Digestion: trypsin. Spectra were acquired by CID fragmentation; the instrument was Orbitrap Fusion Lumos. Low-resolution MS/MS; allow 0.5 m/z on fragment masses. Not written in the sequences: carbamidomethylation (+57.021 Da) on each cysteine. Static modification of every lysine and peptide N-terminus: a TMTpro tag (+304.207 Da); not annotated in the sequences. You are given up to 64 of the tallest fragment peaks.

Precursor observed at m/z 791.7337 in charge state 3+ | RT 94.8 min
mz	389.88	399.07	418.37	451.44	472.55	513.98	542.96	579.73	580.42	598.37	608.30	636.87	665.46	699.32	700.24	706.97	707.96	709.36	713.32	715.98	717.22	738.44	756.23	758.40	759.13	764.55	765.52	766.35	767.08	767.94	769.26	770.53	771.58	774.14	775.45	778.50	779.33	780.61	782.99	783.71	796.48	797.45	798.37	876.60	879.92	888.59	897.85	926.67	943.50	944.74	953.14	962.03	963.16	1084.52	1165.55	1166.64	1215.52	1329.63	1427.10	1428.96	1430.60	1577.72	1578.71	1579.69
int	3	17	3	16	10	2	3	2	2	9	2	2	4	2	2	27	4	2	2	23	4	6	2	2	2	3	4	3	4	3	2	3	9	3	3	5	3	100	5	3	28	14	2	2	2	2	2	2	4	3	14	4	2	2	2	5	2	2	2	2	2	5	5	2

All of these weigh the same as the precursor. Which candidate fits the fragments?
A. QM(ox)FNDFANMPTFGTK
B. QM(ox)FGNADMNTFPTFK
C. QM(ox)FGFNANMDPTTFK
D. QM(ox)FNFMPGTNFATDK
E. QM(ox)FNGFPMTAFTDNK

It's B: QM(ox)FGNADMNTFPTFK.

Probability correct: 98%
Interpreted peaks: 780.61 -> b11-18^2, 796.48 -> y4, 706.97 -> b10-18^2, 715.98 -> b10^2, 399.07 -> y4^2, 451.44 -> y1, 797.45 -> y4 iso1, 953.14 -> b14-18^2, 472.55 -> y5^2, 598.37 -> y2, 738.44 -> y10^2, 778.50 -> y4-18, 1577.72 -> b11, 1578.71 -> b11 iso1, 943.50 -> y5, 665.46 -> b9^2, 779.33 -> y4-18 iso1, 542.96 -> b7^2, 608.30 -> b8^2, 709.36 -> b3-18, 1215.52 -> b8, 1430.60 -> b10, 1329.63 -> b9, 1084.52 -> b7